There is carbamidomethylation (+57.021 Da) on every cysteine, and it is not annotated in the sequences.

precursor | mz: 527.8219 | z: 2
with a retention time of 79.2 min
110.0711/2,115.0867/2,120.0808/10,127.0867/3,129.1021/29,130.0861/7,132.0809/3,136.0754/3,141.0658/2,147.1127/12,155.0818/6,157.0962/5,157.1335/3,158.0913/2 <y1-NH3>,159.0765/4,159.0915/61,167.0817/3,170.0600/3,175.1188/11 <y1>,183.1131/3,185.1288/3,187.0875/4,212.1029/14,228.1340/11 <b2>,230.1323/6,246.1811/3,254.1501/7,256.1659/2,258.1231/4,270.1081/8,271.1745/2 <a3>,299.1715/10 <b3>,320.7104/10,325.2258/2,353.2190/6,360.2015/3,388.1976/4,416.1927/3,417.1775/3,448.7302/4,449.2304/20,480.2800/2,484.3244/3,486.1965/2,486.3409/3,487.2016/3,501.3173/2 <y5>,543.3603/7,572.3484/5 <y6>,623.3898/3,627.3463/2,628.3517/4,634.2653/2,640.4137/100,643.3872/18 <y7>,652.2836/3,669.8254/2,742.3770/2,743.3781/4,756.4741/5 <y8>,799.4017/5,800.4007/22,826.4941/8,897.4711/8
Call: LNAIAAIAAAR
Confidence: fairly confident, 90%
Bonds covered: 6 of 10
From protein: UDP-N-acetylmuramate--L-alanyl-gamma-D-glutamyl-meso-2,6-diaminoheptandioate ligase (mpl, Q1LIU4)
Protein positions: 303-313
Observed mass: 1053.629 Da
Further peaks fit a co-eluting peptide: GVPGDFSFVK, charge 2, m/z 526.77; its peaks: 147.1127 = y1; 157.0962 = b2; 246.1811 = y2; 254.1501 = b3; 480.2800 = y4; 627.3463 = y5; 742.3770 = y6; 799.4017 = y7

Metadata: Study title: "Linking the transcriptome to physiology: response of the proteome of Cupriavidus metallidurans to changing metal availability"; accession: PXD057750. Species: Cupriavidus metallidurans CH34. Sample details: medium: Tris-buffered mineral salt medium with sodium gluconate. Digestion was done with trypsin. Run on Orbitrap Exploris 480, fragmented with HCD.